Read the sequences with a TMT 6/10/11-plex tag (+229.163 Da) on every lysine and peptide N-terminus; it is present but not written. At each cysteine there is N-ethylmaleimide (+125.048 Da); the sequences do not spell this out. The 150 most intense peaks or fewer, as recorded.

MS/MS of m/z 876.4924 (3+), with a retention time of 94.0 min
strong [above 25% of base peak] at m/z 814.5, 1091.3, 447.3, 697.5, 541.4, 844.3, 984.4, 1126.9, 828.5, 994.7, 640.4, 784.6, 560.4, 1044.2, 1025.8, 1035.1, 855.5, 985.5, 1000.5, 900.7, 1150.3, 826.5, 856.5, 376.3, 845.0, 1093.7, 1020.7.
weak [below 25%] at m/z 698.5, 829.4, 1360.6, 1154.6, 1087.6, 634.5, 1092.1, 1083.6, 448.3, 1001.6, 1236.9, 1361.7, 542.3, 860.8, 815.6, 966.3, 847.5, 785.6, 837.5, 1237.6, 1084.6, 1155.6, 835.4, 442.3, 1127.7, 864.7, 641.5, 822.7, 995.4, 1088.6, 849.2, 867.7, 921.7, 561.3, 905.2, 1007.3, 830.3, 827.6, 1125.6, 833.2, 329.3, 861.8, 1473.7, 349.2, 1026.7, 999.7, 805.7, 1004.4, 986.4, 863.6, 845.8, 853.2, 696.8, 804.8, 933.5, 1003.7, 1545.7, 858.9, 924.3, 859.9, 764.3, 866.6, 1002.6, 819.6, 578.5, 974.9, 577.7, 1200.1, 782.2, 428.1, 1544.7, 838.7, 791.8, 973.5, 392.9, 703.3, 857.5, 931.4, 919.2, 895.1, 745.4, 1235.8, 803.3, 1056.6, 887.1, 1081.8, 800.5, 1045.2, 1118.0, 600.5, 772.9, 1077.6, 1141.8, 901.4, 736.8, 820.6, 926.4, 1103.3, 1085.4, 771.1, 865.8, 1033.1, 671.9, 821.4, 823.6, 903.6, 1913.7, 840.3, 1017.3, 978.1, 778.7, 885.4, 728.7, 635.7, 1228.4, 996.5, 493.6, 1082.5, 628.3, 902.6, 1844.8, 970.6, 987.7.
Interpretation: VLVVGMGN[+0.9840]SGTDIAVEASHLAK
ID confidence: 0.95
Other candidates: n/a
Molecular formula: C109[13C]8H197N27[15N]2O36S; Calculated monoisotopic mass: 2626.4406 Da; Bonds covered: 17 of 21; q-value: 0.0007; Protein: Flavin-containing monooxygenase 1 (Fmo1, P50285); Protein positions: 187-208; Taxon: Mus musculus; Precursor neutral mass: 2626.455 Da
Peak identities: b(1) (329.3), y(4)(2+) or b(5)(2+) (349.2), y(1) (376.3), y(5)(2+) (392.9), b(2) (442.3), y(2) (447.3), y(2) 13C (448.3), b(3) (541.4), y(3) (560.4), y(3) 13C (561.3), y(10)(2+) (634.5), b(4) (640.4), b(4) 13C (641.5), b(12)-H2O(2+) (671.9), y(4) or b(5) (697.5), y(13)(2+) (771.1), b(14)(2+) (772.9), y(5) (784.6), y(5) 13C (785.6), a(6) (800.5), y(14)(2+) (814.5), b(15)(2+) (822.7), b(6) (828.5), b(6) 13C (829.4), y(6)-H2O (837.5), y(6)-H2O 13C (838.7), y(6) (855.5), b(7) (885.4), b(16)(2+) (887.1), y(16)(2+) (900.7), y(17)(2+) or b(18)(2+) (966.3), y(7) (984.4), y(7) 13C (985.5), y(18)(2+) (994.7), b(8) (1000.5), b(8) 13C (1001.6), y(19)(2+) (1044.2), y(8) (1083.6), y(8) 13C (1084.6), b(9) (1087.6), b(9) 13C (1088.6), b(20)(2+) (1091.3), y(20)(2+) (1093.7), b(21)(2+) (1126.9), y(21)(2+) (1150.3), y(9) (1154.6), y(9) 13C (1155.6), b(13) (1473.7), b(14) (1544.7), b(14) 13C (1545.7)

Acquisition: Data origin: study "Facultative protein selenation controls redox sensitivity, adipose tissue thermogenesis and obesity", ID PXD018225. Organism(s): Mus musculus. The protease here was trypsin. These are CID spectra acquired on LTQ Orbitrap Velos. Fragment tolerance: 0.5 m/z.